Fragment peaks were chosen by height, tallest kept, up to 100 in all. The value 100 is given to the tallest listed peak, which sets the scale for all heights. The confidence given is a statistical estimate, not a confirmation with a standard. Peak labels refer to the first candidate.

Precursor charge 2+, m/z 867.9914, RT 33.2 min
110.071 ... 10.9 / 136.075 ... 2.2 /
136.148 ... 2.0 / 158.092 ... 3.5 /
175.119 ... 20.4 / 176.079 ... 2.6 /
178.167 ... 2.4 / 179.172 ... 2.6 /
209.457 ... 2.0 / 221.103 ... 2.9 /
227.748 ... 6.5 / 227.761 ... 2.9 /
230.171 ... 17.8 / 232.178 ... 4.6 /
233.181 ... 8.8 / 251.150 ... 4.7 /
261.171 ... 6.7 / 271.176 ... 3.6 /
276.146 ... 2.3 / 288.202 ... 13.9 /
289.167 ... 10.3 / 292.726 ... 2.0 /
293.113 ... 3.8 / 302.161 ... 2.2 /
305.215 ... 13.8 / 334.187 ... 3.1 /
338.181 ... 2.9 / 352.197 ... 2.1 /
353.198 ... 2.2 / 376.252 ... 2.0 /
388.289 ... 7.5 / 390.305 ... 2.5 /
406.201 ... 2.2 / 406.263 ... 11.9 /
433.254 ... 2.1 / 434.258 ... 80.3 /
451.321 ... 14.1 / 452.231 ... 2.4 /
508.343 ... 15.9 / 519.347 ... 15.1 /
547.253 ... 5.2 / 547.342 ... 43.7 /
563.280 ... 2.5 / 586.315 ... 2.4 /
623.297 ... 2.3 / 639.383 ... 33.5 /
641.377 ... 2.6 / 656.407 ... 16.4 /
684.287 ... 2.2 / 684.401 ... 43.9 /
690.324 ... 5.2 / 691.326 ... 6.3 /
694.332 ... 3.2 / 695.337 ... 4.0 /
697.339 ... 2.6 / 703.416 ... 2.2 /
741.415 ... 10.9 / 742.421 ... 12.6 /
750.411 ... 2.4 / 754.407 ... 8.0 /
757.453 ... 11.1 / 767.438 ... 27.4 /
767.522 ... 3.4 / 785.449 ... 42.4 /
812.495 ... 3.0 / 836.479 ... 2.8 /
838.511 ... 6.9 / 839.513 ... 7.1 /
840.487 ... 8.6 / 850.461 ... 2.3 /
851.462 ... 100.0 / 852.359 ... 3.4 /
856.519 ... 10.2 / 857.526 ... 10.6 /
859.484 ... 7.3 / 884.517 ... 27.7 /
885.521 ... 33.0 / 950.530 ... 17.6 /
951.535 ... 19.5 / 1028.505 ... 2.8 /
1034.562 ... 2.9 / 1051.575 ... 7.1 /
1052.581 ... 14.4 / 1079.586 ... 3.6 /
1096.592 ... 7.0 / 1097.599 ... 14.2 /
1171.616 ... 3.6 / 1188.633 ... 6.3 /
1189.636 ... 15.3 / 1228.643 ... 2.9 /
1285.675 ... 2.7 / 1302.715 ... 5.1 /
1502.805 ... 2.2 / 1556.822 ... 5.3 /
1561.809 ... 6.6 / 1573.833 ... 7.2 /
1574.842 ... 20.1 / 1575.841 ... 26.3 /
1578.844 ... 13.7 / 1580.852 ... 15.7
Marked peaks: 451.32 y1 +K(+304.21); 508.34 y2 +G; 639.38 y3 +M; 754.41 y4 +D; 851.46 y5 +P; 950.53 y6 +V; 1051.58 y7 +T; 1188.63 y8 +H; 434.26 b1 +(+304.21)-E; 547.34 b2 +I; 684.40 b3 +H; 785.45 b4 +T; 884.52 b5 +V; 1096.59 b7 +PD; 1171.62 y8-NH3; 586.32 y8-NH3++; 767.44 b4-H2O; 406.26 a1; 519.35 a2; 656.41 a3; 757.45 a4; 856.52 a5; 859.48 precursor-NH3++; 251.15 internal IH; 334.19 internal IHT-H2O; 338.18 internal HTV; 352.20 internal IHT; 110.07 imm H; 305.22 intact tag; 857.53 a5 iso1; 951.54 y6 iso1
Leading candidate: (+304.21)-EIHTVPDMGK(+304.21) (confident)
Chemical formula: C64[13C]14H129N15[15N]4O22S | Theoretical neutral mass: 1733.9631 Da | Source protein: Serine/threonine-protein phosphatase 2A activator (PTPA, Q15257) | Protein positions: 29-38 | Organism: Homo sapiens | Order not fixed by the main ion series: none

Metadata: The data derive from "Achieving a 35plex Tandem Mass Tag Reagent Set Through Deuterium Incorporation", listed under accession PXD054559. The sample was sourced from Homo sapiens. The proteins had been digested by trypsin. Ions fragmented via HCD.